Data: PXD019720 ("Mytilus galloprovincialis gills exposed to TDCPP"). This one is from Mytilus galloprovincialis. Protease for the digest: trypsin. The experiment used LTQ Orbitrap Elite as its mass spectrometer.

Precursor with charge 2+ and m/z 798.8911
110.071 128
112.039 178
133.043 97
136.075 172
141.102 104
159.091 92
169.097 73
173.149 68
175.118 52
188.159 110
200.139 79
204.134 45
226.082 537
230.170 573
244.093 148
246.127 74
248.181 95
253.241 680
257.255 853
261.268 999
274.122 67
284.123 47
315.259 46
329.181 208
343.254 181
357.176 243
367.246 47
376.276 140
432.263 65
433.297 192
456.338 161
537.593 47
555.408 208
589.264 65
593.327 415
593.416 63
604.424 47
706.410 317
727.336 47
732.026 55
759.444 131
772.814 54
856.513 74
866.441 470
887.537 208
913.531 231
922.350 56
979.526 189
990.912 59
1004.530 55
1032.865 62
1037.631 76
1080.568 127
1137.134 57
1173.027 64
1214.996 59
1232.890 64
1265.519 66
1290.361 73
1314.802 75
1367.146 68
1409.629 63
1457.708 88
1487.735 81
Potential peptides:
- [Acetyl]-SNLC[Carbamidomethyl]TLC[Carbamidomethyl]IC[Carbamidomethyl]GK[TMT6plex]: confident
Mods: acetylation on the N-terminus, carbamidomethylation on C4, carbamidomethylation on C7, carbamidomethylation on C9 and a TMT 6/10/11-plex tag on K11
Precursor error: +0.2 ppm
Backbone bonds with an ion: 9 of 10
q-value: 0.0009
Source protein: Uncharacterized protein (MGAL_10B032242, A0A8B6H2V7)
Neutral mass: 1595.768 Da
Annotation: 133.04 immonium C(cam) | 226.08 b2-H2O | 230.17 intact tag | 244.09 b2 | 329.18 a3 | 357.18 b3 | 376.28 y1 | 433.30 y2 | 593.33 y3 | 706.41 y4 | 866.44 y5 | 979.53 y6 | 1080.57 y7